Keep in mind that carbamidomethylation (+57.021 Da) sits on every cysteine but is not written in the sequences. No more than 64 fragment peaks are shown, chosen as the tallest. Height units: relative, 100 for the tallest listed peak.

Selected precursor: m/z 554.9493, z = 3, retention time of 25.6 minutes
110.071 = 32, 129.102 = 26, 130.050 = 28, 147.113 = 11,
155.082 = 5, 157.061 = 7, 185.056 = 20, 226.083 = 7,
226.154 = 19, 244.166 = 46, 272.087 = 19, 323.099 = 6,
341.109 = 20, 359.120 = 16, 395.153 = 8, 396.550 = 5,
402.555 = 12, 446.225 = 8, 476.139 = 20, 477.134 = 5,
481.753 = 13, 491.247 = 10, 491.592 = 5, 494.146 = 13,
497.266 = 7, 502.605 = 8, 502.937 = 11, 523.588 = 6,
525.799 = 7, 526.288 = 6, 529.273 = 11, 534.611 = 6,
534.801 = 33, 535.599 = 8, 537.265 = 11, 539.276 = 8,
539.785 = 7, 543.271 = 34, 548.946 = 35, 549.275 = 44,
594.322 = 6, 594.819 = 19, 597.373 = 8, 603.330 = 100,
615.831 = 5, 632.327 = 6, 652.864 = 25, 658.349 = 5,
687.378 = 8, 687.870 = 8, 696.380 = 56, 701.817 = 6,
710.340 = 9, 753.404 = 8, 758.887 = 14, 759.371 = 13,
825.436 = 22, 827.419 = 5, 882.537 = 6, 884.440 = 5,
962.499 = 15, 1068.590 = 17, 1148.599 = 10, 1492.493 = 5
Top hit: [Acetyl]-DNSVHWERPQKPK
Match probability: 0.99
Mods: acetylation on the N-terminus; Intensity explained: 63%; From protein: Alpha-2-macroglobulin (A2M, P01023); Residues: 1178-1190; Protein's organism: Homo sapiens; Neutral mass: 1661.826 Da; Residues the ladder does not order: W6-R8, P9-K11
Fragment assignments: H immonium 110.071; y(1)-H2O 129.102; a(1) 130.050; y(1) 147.113; y(2)-H2O 226.154; y(2) 244.166; b(2) 272.087; b(3)-H2O 341.109; b(3) 359.120; y(12)³⁺ 502.605; y(12)³⁺ 13C 502.937; y(8)-H2O²⁺ 525.799; y(8)-NH3²⁺ 526.288; y(8)²⁺ 534.801; prec-H2O³⁺ 548.946; prec-NH3³⁺ 549.275; y(9)-H2O²⁺ 594.322; y(9)-NH3²⁺ 594.819; y(5) 597.373; y(9)²⁺ 603.330; y(10)²⁺ 652.864; y(11)-H2O²⁺ 687.378; y(11)-NH3²⁺ 687.870; y(11)²⁺ 696.380; b(11)²⁺ 710.340; y(12)²⁺ 753.404; y(8) 1068.590

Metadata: The sample derives from Homo sapiens. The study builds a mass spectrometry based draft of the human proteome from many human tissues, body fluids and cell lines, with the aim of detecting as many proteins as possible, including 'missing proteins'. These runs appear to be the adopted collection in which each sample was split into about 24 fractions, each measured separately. The digesting enzyme was trypsin. Spectra were acquired by HCD fragmentation.